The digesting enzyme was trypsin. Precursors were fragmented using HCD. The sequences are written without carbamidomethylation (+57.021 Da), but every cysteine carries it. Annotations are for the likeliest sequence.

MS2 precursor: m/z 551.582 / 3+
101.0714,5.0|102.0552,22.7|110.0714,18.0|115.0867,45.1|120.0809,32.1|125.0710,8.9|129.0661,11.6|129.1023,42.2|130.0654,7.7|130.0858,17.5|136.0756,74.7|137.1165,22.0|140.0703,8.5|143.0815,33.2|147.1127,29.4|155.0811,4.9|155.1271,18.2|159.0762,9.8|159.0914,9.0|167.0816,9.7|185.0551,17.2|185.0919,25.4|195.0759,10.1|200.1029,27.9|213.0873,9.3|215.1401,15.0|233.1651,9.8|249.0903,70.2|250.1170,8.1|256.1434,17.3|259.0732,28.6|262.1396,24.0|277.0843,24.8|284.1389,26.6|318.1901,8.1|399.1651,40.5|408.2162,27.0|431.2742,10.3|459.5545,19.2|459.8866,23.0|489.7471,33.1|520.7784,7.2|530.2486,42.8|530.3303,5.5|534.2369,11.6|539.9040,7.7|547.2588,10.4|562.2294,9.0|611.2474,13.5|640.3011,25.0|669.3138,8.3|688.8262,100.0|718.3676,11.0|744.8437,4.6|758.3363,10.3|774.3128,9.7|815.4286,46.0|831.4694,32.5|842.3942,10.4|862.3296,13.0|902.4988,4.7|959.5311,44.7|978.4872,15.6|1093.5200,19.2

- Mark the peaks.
  147.1127: y1+; 262.1396: y2+; 718.3676: y6+; 815.4286: y7+; 408.2162: y7++; 978.4872: y8+; 489.7471: y8++; 1093.5200: y9+; 547.2588: y9++; 640.3011: y10++; 688.8262: y11++; 459.5545: y11+++; 277.0843: b2+; 129.1023: y1-H2O+; 130.0858: y1-NH3+; 213.0873: b2-CH4SO+; 259.0732: b2-H2O+; 611.2474: b5-CH4SO+; 774.3128: b6-CH4SO+; 249.0903: a2+; 530.2486: prec-CH4SO+++; 256.1434: int. PW-CO; 284.1389: int. PW; 399.1651: int. PWD; 562.2294: int. PWDY; 101.0714: imm(Q); 102.0552: imm(E); 136.0756: imm(Y); 159.0914: imm(W); 459.8866: y11+++ 13C

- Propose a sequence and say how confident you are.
  M[Oxidation]EPWDYPAKQEDK, probability 99%